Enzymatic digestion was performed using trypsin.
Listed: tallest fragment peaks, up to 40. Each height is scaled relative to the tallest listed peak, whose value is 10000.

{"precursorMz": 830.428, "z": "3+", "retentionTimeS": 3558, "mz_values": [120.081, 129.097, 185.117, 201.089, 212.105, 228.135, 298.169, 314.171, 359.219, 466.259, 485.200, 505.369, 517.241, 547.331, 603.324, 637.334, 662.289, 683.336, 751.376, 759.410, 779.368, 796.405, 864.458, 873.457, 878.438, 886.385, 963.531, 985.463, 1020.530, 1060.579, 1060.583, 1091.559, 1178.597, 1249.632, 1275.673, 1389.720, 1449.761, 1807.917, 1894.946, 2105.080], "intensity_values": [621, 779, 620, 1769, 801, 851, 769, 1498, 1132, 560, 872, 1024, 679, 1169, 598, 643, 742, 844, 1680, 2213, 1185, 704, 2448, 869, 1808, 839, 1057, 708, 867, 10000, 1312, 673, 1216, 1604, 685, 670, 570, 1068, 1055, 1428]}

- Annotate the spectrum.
  y5 = 603.32, y8 = 873.46, y9 = 1020.53, y10 = 1091.56, y11 = 1178.60, y12 = 1249.63, y14 = 1449.76, y17 = 1807.92, y18 = 1894.95, y20 = 2105.08, b2 = 201.09, b3 = 314.17, imm. F = 120.08

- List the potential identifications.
  EALAPISPNFSIASAFGNVHGVYK
Match confidence: 0.98
Lower-ranked matches: n/a